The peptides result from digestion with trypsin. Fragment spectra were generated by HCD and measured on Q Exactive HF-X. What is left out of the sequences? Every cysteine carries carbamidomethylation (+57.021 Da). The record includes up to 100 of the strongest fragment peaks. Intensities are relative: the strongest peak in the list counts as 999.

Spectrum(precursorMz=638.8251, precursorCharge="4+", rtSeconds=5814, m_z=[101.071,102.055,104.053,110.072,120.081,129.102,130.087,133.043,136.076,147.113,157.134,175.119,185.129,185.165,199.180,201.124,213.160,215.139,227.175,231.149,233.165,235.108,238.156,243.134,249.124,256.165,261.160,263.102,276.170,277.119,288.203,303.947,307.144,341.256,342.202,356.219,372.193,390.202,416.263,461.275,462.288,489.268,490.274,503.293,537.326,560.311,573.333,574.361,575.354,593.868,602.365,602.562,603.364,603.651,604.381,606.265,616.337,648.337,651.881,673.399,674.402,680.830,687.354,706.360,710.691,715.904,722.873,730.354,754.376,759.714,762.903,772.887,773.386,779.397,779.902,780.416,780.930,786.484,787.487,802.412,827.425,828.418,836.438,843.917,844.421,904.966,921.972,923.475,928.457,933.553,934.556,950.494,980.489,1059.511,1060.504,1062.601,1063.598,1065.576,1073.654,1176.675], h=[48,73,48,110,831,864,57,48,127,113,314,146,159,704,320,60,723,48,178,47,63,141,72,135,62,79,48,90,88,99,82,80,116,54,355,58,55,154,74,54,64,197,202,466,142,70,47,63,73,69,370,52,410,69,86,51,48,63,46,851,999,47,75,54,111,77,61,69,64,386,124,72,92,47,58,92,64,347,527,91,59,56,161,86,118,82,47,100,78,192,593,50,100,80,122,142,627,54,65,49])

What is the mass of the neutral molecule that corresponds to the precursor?
(m/z − 1.00728) × 4 = 2551.271 Da.

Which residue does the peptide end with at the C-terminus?
The residue is lysine (K).

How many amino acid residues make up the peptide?
Length: 20 residues.

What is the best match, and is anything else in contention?
#1 FKFSSFHFLNRFPSVYLQCK - 90%

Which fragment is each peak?
  101.071 Imm-Q
  110.072 Imm-H
  120.081 Imm-F
  129.102 y1-H2O
  130.087 y1-NH3
  133.043 Imm-C(cam)
  136.076 Imm-Y
  147.113 y1
  276.170 b2
  307.144 y2
  603.651 y14^3
  710.691 y17^3
  759.714 y18^3
  762.903 y12^2
  779.902 b12^2
  802.412 y19^3
  827.425 y13-H2O^2
  836.438 y13^2
  904.966 y14^2
Likely also present: VLEFIAVSQLR (2+, m/z 637.88): y1 175.119, b2 213.160, y2 288.203, b3 342.202, y3 416.263, b4 489.268, y4 503.293, y5 602.365, y6 673.399, y7 786.484, y8 933.553, y9 1062.601